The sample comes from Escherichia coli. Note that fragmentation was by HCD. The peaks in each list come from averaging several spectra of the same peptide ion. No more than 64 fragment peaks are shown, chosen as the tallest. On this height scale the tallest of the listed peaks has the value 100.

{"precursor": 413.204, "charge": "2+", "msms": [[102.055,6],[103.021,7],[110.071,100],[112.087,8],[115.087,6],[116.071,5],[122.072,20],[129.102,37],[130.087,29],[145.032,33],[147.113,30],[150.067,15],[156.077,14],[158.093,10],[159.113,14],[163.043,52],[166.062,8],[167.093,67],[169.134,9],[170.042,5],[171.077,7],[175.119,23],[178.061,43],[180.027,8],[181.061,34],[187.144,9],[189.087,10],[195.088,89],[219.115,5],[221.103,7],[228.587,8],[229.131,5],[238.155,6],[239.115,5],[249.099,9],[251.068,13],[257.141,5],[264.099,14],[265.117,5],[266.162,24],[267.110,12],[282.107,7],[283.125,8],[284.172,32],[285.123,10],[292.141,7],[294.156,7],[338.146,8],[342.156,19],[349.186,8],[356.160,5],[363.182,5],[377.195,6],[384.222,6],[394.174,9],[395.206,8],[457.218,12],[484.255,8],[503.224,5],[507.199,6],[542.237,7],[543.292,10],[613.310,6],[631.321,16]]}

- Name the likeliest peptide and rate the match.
  1) GHFAEHK (98%)

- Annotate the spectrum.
  - 102.055: imm. E
- 110.071: imm. H
- 129.102: y1-H2O
- 130.087: y1-NH3
- 147.113: y1
- 167.093: a2
- 195.088: b2
- 266.162: y2-H2O
- 284.172: y2
- 338.146: internal-AEH
- 342.156: b3
- 395.206: y3-H2O
- 484.255: y4
- 542.237: b5
- 613.310: y5-H2O
- 631.321: y5

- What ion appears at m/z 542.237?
  For m/z 542.237, the assignment is b5: the first 5 residues (GHFAE), charge 1+.

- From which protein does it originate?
  Small ribosomal subunit protein uS15 (rpsO, P0ADZ4), residues 41 to 47.